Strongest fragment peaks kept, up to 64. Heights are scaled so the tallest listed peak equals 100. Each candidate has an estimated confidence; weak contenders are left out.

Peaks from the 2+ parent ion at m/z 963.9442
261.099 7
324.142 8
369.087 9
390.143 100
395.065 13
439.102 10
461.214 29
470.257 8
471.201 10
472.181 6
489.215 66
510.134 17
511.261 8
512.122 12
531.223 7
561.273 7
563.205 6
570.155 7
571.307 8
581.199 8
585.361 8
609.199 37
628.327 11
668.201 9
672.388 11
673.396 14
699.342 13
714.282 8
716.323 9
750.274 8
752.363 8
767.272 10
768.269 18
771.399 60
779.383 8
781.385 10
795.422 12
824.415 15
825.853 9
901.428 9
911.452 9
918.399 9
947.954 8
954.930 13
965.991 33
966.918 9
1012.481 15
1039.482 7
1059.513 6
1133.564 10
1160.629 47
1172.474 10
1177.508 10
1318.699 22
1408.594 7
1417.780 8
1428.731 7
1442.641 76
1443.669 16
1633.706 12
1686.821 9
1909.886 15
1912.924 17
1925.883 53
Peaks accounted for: 439.102 b(3); 510.134 b(4); 585.361 y(5); 609.199 b(5); 672.388 y(6); 767.272 b(7); 795.422 y(15)++; 954.930 precursor-H2O++; 1160.629 y(10); 1318.699 y(12); 1417.780 y(13)
Assignment: C(+119.00)DTAVGTPDYISPEVLK
Certainty: 40%

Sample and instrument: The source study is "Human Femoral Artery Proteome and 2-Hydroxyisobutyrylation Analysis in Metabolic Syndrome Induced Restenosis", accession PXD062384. Taxonomy: Homo sapiens. Protease for the digest: trypsin. The instrument was timsTOF Pro. These are deconvoluted peaks, so an ion of higher charge, the precursor included, can appear at its 1+ m/z.